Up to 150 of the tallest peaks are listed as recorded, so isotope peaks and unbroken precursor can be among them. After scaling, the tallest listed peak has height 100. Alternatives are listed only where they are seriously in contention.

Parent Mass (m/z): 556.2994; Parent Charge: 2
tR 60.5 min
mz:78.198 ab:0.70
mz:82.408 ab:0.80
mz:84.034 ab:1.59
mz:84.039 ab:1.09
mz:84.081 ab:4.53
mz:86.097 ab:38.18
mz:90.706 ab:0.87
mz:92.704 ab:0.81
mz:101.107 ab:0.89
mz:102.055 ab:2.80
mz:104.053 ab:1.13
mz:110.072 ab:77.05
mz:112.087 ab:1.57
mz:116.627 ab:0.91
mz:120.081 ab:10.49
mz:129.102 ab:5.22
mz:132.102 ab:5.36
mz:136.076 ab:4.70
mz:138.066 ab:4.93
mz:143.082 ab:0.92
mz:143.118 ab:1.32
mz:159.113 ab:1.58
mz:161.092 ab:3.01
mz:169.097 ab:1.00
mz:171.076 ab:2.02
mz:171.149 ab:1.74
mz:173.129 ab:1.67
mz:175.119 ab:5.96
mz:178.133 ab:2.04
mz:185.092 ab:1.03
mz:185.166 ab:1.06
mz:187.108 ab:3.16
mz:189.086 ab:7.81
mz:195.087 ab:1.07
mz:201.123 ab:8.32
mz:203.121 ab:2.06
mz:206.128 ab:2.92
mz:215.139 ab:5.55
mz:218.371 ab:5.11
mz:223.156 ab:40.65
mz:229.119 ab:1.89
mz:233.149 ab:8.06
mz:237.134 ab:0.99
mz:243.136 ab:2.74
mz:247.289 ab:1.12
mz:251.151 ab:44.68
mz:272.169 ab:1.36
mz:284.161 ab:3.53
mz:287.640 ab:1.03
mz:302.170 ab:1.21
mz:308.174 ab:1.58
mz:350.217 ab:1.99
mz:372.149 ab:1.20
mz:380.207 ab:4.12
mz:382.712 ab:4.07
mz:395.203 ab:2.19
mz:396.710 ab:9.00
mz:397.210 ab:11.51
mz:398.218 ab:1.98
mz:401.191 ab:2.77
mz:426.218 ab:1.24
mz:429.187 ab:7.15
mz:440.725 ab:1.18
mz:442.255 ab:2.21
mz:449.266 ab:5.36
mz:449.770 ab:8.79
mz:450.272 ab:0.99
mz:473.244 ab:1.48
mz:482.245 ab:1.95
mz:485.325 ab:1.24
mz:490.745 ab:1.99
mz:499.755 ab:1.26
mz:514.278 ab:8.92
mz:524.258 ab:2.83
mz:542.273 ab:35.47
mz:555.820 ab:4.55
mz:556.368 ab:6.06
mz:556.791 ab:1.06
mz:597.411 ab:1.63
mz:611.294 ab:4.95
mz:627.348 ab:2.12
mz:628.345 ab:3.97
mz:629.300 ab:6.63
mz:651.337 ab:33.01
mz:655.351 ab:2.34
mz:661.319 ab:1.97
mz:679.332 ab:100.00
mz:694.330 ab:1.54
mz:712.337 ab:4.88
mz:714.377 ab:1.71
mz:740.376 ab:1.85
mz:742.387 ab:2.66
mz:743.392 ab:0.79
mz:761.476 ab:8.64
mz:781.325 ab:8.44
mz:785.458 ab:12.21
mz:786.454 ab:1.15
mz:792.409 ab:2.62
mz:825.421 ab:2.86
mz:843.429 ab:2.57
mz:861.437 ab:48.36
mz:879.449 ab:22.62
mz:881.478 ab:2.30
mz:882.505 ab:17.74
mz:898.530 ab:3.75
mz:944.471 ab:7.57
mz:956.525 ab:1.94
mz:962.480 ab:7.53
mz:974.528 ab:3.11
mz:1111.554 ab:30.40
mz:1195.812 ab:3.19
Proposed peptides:
1) HLFSGHLSTL	secure, 99%
Calculated monoisotopic mass: 1110.5822 Da | Error: +1.8 ppm | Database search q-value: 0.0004 | Protein match: AP-5 complex subunit zeta-1 (AP5Z1, O43299) | Location: 419-428 | Taxon: Homo sapiens | Residues the ladder does not order: none
Marked peaks: {"86.10": "imm. L/I", "110.07": "imm. H", "120.08": "imm. F", "132.10": "y1", "161.09": "ST-CO internal", "171.08": "ST-H2O internal", "173.13": "LS-CO internal", "189.09": "ST internal", "195.09": "GH internal", "201.12": "LS internal", "215.14": "y2-H2O", "223.16": "a2", "233.15": "y2", "251.15": "b2", "302.17": "y3-H2O", "308.17": "GHL internal", "380.21": "b3-H2O", "395.20": "SGHL internal", "396.71": "b7²⁺", "429.19": "FSGH internal", "490.75": "b9²⁺", "514.28": "a5", "524.26": "b5-H2O", "542.27": "b5", "627.35": "y6", "651.34": "a6", "661.32": "b6-H2O", "679.33": "b6", "714.38": "y7", "792.41": "b7", "843.43": "y8-H2O", "861.44": "y8", "879.45": "b8", "956.53": "y9-H2O", "962.48": "b9-H2O", "974.53": "y9"}

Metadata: Species of origin: Homo sapiens. Sample conditions: extract: MHC class I immunoprecipitated peptides. The analysis was done without digesting the sample with a protease. Data acquired on orbitrap.